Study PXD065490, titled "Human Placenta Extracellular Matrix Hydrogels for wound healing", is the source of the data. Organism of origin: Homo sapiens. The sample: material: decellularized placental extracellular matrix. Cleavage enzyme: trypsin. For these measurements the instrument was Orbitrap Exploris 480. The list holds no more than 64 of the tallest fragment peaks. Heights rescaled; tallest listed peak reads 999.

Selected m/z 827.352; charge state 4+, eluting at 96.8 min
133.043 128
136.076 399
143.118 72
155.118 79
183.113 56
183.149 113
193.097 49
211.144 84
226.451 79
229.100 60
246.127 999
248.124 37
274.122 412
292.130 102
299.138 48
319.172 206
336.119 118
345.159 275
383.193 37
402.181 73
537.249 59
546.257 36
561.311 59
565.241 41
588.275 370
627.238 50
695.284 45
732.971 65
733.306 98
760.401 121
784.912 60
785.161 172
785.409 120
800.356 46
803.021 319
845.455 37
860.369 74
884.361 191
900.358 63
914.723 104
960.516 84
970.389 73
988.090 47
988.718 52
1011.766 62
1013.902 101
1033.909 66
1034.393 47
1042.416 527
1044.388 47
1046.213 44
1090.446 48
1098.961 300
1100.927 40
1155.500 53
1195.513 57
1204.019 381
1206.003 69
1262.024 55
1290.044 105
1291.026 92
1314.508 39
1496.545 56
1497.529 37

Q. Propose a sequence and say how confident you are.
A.
1. C[+57.0215]LAGYYGDPIIGSGDHC[+57.0215]RPC[+57.0215]PC[+57.0215]PDGPDSGR [99%]

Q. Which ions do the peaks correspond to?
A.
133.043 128 a1
136.076 399 imm Y
143.118 72 unassigned
155.118 79 unassigned
183.113 56 unassigned
183.149 113 PI-CO internal
193.097 49 unassigned
211.144 84 PI internal
226.451 79 unassigned
229.100 60 unassigned
246.127 999 a2
248.124 37 unassigned
274.122 412 b2
292.130 102 AGY internal
299.138 48 unassigned
319.172 206 y3
336.119 118 YGD internal
345.159 275 b3
383.193 37 GDPI internal
402.181 73 b4
537.249 59 a5
546.257 36 unassigned
561.311 59 unassigned
565.241 41 b5
588.275 370 y6
627.238 50 unassigned
695.284 45 y19 3+
732.971 65 y20 3+
733.306 98 y20 3+ isotope
760.401 121 unassigned
784.912 60 unassigned
785.161 172 unassigned
785.409 120 unassigned
800.356 46 y8
803.021 319 y22 3+
845.455 37 unassigned
860.369 74 y24 3+
884.361 191 y15 2+
900.358 63 b8
914.723 104 y25 3+
960.516 84 unassigned
970.389 73 y17 2+
988.090 47 y27 3+
988.718 52 unassigned
1011.766 62 y28 3+
1013.902 101 y18 2+
1033.909 66 y19-NH3 2+
1034.393 47 unassigned
1042.416 527 y19 2+
1044.388 47 unassigned
1046.213 44 unassigned
1090.446 48 y20-NH3 2+
1098.961 300 y20 2+
1100.927 40 unassigned
1155.500 53 y21 2+
1195.513 57 y22-NH3 2+
1204.019 381 y22 2+
1206.003 69 unassigned
1262.024 55 unassigned
1290.044 105 y24 2+
1291.026 92 unassigned
1314.508 39 y12
1496.545 56 unassigned
1497.529 37 unassigned